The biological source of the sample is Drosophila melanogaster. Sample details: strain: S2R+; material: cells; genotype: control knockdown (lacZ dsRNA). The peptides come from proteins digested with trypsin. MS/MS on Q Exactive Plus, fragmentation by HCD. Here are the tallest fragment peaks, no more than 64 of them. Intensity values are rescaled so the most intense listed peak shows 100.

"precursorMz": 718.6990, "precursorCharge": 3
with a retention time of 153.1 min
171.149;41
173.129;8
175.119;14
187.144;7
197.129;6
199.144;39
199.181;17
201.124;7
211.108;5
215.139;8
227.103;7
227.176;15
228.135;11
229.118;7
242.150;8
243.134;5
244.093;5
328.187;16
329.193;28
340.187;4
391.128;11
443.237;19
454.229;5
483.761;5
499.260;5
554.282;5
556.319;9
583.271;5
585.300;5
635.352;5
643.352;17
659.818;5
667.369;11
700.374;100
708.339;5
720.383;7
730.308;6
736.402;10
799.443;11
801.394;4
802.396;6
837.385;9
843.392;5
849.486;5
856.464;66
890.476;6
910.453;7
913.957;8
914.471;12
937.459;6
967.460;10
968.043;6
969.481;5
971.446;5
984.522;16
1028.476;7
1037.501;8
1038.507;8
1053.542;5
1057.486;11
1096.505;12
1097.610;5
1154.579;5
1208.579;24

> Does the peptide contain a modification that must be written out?
Yes, it has oxidation on M9.

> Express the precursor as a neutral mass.
Mass (neutral) 2153.075 Da, computed as (m/z − 1.00728) × 3.

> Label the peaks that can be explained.
a2 = 171.149, internal-SL-CO = 173.129, y1 = 175.119, b2 = 199.144, internal-SL = 201.124, internal-VE-H2O = 211.108, internal-EI-CO = 215.139, internal-EP = 227.103, internal-IN = 228.135, internal-VE = 229.118, internal-LQ = 242.150, internal-EI = 243.134, internal-NE = 244.093, b3 = 328.187, y3 = 329.193, internal-PEI = 340.187, internal-NEM(+15.99) = 391.128, y4 = 443.237, internal-PEIN = 454.229, y10-H2O²⁺ = 483.761, b5 = 554.282, y5 = 556.319, internal-PEINE = 583.271, y6 = 643.352, b6 = 667.369, y7 = 700.374, internal-PEINEM(+15.99) = 730.308, y8 = 799.443, y9 = 856.464, b8 = 910.453, y17²⁺ = 913.957, y18-H2O²⁺ = 969.481, y10 = 984.522, b9 = 1057.486, y11 = 1097.610

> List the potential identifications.
1) VVEPEINEM(+15.99)LQGVGSLNPGR, 0.99

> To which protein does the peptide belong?
La-related protein 1 (larp, Q9VAW5), residues 1484 to 1503; number of other genes with the same peptide: 1.

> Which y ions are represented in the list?
y1, y3, y4, y5, y6, y7, y8, y9, y10, y11 and y17.

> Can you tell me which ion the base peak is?
The ion at m/z 700.374 is y7, corresponding to the last 7 residues (GSLNPGR), charge 1+.

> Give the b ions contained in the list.
b2, b3, b5, b6, b8 and b9.